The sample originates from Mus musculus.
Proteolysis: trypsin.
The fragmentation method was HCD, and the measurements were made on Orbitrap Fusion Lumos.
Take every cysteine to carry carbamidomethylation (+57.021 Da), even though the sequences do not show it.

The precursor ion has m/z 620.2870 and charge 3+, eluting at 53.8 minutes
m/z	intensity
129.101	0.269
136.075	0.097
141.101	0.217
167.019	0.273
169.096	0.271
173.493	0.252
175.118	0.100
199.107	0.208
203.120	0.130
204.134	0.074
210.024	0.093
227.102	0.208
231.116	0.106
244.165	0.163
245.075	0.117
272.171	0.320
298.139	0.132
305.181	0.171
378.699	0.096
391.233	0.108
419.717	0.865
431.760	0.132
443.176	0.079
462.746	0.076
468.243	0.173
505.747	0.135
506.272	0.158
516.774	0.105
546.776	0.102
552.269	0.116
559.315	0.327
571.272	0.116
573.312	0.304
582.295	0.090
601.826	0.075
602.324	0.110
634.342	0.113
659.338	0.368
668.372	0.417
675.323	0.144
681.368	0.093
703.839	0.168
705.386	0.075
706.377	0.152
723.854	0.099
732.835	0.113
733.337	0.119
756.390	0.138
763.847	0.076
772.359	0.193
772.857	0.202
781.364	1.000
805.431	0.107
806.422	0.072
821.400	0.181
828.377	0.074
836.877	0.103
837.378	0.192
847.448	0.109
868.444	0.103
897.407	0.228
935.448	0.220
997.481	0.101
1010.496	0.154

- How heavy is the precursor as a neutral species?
  The neutral mass is 1857.839 Da, from (m/z − 1.00728) × 3.

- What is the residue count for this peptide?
  A total of 17 residues.

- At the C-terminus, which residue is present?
  Lysine, written K.

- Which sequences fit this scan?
  APEPN[Deamidated]NHTEYASIETGK [good] / APEPNN[Deamidated]HTEYASIETGK [speculative]
The doubt is over which residue is modified.

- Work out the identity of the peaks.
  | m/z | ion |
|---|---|
| 129.101 | y1-H2O |
| 136.075 | imm(Y) |
| 141.101 | a2 |
| 169.096 | b2 |
| 204.134 | y2 |
| 298.139 | b3 |
| 305.181 | y3 |
| 634.342 | y6 |
| 675.323 | y12^2 |
| 705.386 | y7 |
| 732.835 | y13^2 |
| 733.337 | y13^2 iso1 |
| 772.359 | y14-H2O^2 |
| 772.857 | y14-NH3^2 |
| 781.364 | y14^2 |
| 828.377 | b15^2 |
| 836.877 | y15-H2O^2 |
| 837.378 | y15-NH3^2 |
| 868.444 | y8 |
| 997.481 | y9 |